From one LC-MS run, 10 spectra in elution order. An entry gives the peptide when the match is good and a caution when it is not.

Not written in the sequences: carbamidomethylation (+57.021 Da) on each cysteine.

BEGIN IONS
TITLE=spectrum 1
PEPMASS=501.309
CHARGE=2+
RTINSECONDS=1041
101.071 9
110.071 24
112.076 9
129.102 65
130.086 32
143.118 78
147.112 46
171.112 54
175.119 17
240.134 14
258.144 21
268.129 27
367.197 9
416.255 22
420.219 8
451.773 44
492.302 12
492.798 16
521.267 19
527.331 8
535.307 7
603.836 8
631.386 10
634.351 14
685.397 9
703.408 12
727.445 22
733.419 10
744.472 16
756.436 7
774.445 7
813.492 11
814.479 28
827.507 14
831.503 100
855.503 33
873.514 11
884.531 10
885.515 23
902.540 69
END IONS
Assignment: AVSLRLSQK
Certainty: 75%
Competing matches: something unlisted [25%]
Measured neutral mass: 1000.603 Da
Fragment matches:
ion	m/z
immonium Q	101.071
y(1)-H2O	129.102
y(1)-NH3	130.086
a(2)	143.118
y(1)	147.112
b(2)	171.112
b(3)-H2O	240.134
b(3)	258.144
y(7) 2+	416.255
precursor-H2O 2+	492.302
precursor-NH3 2+	492.798
b(5)	527.331
y(5)	631.386
b(7)	727.445
y(6)	744.472
y(7)-H2O	813.492
y(7)-NH3	814.479
a(8)	827.507
y(7)	831.503
b(8)	855.503

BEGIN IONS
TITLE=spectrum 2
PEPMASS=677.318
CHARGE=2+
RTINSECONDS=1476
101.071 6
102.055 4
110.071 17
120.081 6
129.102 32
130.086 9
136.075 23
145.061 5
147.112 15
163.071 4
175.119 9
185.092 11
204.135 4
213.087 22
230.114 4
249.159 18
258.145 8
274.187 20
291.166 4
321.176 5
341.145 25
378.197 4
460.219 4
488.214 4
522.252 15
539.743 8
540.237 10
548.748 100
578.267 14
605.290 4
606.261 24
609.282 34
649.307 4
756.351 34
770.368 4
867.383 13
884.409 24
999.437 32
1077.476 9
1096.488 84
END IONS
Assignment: SGIPDQFSGSSSGK
Certainty: 99%
Modified residues: none
Cleavages seen: 11 of 13
Measured neutral mass: 1352.621 Da
Fragment matches:
ion	m/z
immonium Q	101.071
immonium F	120.081
y(1)-H2O	129.102
y(1)-NH3	130.086
b(2)	145.061
y(1)	147.112
int(PD-CO)	185.092
y(2)	204.135
int(PD)	213.087
b(3)	258.145
y(3)	291.166
int(PDQ)	341.145
y(4)	378.197
int(PDQF)	488.214
y(6)	522.252
y(11)-H2O 2+	539.743
y(11)-NH3 2+	540.237
y(11) 2+	548.748
y(12) 2+	605.290
y(7)	609.282
y(8)	756.351
y(9)-NH3	867.383
y(9)	884.409
y(10)	999.437
y(11)	1096.488

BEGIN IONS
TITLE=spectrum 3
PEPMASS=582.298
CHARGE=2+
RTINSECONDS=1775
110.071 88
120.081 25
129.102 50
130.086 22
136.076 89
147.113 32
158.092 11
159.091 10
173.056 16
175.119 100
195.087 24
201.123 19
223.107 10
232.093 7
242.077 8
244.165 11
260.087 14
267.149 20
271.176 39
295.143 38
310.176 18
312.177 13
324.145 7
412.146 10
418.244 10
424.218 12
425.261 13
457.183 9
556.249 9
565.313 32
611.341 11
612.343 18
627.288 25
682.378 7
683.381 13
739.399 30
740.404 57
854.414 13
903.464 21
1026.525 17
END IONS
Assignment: HGFDVALNYK
Certainty: 99%
Modified residues: none
Cleavages seen: 8 of 9
Measured neutral mass: 1162.581 Da
Fragment matches:
ion	m/z
immonium H	110.071
immonium F	120.081
y(1)-H2O	129.102
y(1)-NH3	130.086
immonium Y	136.076
y(1)	147.113
b(2)	195.087
y(2)	310.176
b(3)-H2O	324.145
y(3)	424.218
b(4)	457.183
b(5)	556.249
b(6)	627.288
b(8)	854.414
y(9)	1026.525
Further peaks fit a co-eluting peptide: DGSYGAWLHR (2+, m/z 581.28): b(2) 173.056, y(1) 175.119, b(3) 260.087, y(2) 312.177, y(3) 425.261, y(4) 611.341, y(5) 682.378, y(6) 739.399

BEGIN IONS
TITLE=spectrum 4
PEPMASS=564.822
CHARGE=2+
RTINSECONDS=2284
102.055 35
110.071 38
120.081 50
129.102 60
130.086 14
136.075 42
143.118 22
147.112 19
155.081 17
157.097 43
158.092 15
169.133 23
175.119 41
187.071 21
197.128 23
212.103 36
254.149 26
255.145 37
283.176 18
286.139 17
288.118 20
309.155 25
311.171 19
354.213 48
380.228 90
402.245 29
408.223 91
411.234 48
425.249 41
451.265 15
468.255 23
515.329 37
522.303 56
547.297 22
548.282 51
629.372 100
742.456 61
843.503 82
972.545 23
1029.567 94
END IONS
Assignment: VGETLNLNLR
Certainty: 99%
Modified residues: none
Cleavages seen: 8 of 9
Measured neutral mass: 1127.629 Da
Fragment matches:
ion	m/z
immonium E	102.055
a(2)	129.102
b(2)	157.097
y(1)-NH3	158.092
y(1)	175.119
b(3)	286.139
int(GET)	288.118
y(3)	402.245
y(4)	515.329
y(5)	629.372
y(6)	742.456
y(7)	843.503
y(8)	972.545
y(9)	1029.567

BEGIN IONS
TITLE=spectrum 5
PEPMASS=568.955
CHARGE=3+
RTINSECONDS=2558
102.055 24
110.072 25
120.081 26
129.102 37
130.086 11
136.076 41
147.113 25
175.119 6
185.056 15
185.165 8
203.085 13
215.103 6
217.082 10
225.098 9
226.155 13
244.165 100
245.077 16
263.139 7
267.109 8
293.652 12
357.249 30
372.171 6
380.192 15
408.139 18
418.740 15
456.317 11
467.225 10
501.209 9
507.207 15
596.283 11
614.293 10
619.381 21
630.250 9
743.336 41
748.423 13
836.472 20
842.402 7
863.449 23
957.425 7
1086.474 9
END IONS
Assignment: IEHSFEVDEYVLPK
Certainty: 99%
Modified residues: none
Cleavages seen: 11 of 13
Measured neutral mass: 1703.843 Da
Fragment matches:
ion	m/z
immonium E	102.055
immonium H	110.072
immonium F	120.081
y(1)-H2O	129.102
y(1)-NH3	130.086
immonium Y	136.076
y(1)	147.113
int(VD)	215.103
int(DE-CO)	217.082
int(HS)	225.098
y(2)-H2O	226.155
y(2)	244.165
int(DE)	245.077
int(YV)	263.139
int(EH)	267.109
y(3)	357.249
b(6) 2+	372.171
b(3)	380.192
int(DEY)	408.139
y(4)	456.317
b(4)	467.225
int(EHSF)	501.209
int(VDEY)	507.207
b(5)-H2O	596.283
b(5)	614.293
y(5)	619.381
b(6)	743.336
y(6)	748.423
b(7)	842.402
y(7)	863.449
b(8)	957.425
b(9)	1086.474

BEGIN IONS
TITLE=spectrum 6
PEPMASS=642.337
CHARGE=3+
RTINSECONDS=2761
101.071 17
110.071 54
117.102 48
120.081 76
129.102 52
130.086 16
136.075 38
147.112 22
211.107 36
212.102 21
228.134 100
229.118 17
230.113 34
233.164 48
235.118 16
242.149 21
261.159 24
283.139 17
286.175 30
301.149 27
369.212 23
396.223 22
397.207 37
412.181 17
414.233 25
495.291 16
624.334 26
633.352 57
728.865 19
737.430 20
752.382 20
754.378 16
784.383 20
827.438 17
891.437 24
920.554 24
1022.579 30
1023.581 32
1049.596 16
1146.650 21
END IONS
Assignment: VQIQTVDIHHLAEM[Oxidation]FK
Certainty: 90%
Modified residues: oxidation on M14
Cleavages seen: 5 of 15
Measured neutral mass: 1923.989 Da
Fragment matches:
ion	m/z
immonium Q	101.071
immonium H	110.071
immonium F	120.081
y(1)-H2O	129.102
y(1)-NH3	130.086
y(1)	147.112
b(2)-NH3	211.107
b(2)	228.134
y(12) 2+	728.865
y(6)	754.378
y(13)-NH3 2+	784.383
y(7)-CH4SO	827.438
y(7)	891.437

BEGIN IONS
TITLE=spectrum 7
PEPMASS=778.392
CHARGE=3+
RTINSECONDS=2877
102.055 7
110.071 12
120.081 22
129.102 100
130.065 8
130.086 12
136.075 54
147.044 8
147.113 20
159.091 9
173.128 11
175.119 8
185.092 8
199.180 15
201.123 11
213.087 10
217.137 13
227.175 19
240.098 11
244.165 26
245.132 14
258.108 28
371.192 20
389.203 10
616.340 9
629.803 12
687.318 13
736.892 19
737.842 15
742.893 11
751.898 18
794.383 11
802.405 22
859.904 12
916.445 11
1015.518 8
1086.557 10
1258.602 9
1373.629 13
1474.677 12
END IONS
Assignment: STSIIIMLTDGDANVGESRPEK
Certainty: 99%
Modified residues: none
Cleavages seen: 12 of 21
Measured neutral mass: 2332.154 Da
Fragment matches:
ion	m/z
immonium E	102.055
y(1)-H2O	129.102
y(1)-NH3	130.086
y(1)	147.113
b(3)-H2O	258.108
b(4)-H2O	371.192
b(4)	389.203
y(5)	616.340
y(12) 2+	629.803
y(13) 2+	687.318
y(14) 2+	737.842
y(15) 2+	794.383
y(7)	802.405
y(16) 2+	859.904
y(17) 2+	916.445
y(9)	1015.518
y(10)	1086.557
y(12)	1258.602
y(13)	1373.629
y(14)	1474.677

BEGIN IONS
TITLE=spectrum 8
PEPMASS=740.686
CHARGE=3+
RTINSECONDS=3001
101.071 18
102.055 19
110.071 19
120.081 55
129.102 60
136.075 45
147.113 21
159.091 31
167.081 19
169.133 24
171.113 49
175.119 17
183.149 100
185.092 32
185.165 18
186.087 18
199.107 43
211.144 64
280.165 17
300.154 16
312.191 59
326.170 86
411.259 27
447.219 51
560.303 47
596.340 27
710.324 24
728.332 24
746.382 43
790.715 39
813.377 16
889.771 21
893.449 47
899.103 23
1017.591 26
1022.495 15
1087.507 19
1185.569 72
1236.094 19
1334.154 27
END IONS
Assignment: EGFGHLSPTGNTEFWLGNEK
Certainty: 90%
Modified residues: none
Cleavages seen: 7 of 19
Measured neutral mass: 2219.036 Da
Fragment matches:
ion	m/z
a(1)	102.055
immonium H	110.071
immonium F	120.081
y(1)-H2O	129.102
y(1)	147.113
immonium W	159.091
y(4)	447.219
y(5)	560.303
b(7)-H2O	710.324
b(7)	728.332
y(6)	746.382
y(7)	893.449
y(8)	1022.495

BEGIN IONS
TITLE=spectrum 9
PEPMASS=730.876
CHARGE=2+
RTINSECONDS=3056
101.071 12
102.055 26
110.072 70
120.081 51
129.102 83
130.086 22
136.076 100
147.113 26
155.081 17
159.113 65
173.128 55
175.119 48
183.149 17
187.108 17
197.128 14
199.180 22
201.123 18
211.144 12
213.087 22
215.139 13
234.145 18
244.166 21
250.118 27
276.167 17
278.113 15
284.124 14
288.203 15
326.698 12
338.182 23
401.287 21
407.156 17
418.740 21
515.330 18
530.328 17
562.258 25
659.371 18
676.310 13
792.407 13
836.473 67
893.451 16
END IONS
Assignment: LEPDLTNLMATSR
Certainty: 90%
Modified residues: none
Cleavages seen: 3 of 12
Measured neutral mass: 1459.737 Da
Fragment matches:
ion	m/z
immonium E	102.055
y(1)	175.119
a(2)	215.139
y(7)	792.407
y(8)	893.451

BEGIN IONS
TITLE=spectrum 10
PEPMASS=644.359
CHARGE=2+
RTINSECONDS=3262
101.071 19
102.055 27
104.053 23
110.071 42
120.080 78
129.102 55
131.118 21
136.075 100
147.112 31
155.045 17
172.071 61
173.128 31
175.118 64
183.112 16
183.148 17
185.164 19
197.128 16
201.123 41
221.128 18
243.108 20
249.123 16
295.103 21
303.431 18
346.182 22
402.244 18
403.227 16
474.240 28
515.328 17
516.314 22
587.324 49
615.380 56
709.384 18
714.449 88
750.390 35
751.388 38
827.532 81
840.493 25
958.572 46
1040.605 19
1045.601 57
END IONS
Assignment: GNASMLVVLVER
Certainty: 99%
Modified residues: none
Cleavages seen: 9 of 11
Measured neutral mass: 1286.703 Da
Fragment matches:
ion	m/z
immonium E	102.055
immonium M	104.053
b(2)-NH3	155.045
b(2)	172.071
y(1)	175.118
b(3)	243.108
y(3)	403.227
y(4)	516.314
y(5)	615.380
y(6)	714.449
y(7)	827.532
y(8)	958.572
y(9)	1045.601
Further peaks fit a co-eluting peptide: IPPVSTNLENLYLQGNR (3+, m/z 643.35): y(3) 346.182, y(4) 474.240, y(5) 587.324, b(7) 709.384, y(6) 750.390

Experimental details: Peptides were produced with trypsin as the protease. The spectra were recorded on Q Exactive HF-X.